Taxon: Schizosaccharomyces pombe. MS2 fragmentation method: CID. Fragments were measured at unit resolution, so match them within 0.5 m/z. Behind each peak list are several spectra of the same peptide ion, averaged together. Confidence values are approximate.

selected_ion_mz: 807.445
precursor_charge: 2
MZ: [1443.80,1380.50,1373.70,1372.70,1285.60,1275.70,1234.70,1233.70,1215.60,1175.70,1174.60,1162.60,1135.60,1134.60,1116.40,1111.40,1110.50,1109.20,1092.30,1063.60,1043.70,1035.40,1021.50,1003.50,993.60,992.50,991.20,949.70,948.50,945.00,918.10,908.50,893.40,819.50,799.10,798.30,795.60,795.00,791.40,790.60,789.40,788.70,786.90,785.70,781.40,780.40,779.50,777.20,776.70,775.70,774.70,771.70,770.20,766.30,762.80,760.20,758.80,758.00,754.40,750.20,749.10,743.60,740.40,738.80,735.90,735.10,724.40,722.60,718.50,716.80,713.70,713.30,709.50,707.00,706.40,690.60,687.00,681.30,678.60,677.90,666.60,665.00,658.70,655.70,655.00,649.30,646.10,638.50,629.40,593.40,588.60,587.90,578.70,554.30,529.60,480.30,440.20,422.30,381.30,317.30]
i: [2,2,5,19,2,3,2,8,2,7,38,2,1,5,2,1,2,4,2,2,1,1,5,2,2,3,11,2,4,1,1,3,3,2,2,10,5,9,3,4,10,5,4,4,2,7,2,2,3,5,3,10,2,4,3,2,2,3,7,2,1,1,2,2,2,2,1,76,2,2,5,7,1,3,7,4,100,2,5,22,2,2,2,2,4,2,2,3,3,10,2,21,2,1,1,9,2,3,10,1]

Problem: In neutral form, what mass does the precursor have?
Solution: Neutral mass: 1612.875 Da; formula: (m/z − 1.00728) × 2.

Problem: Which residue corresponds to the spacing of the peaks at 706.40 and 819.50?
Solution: The two peaks differ by 113.10; this matches leucine or isoleucine (L/I), residue mass 113.08.

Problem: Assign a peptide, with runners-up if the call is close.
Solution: VAAPTPEEIILVM[+15.9949]SK (firm)

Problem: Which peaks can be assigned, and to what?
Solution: 381.30 y3 | 422.30 b5-H2O | 480.30 y4 | 587.90 y10++ | 593.40 y5 | 677.90 y12-H2O++ | 687.00 y12++ | 706.40 y6 | 722.60 y13++ | 758.00 y14++ | 798.30 precursor-H2O++ | 819.50 y7 | 908.50 b9 | 948.50 y8 | 1021.50 b10 | 1134.60 b11 | 1135.60 b11 13C | 1174.60 y10 | 1175.70 y10 13C | 1233.70 b12 | 1234.70 b12 13C | 1275.70 y11 | 1372.70 y12 | 1373.70 y12 13C | 1443.80 y13

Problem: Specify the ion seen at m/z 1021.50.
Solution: At m/z 1021.50: b10, corresponding to the first 10 residues (VAAPTPEEII), charge 1+.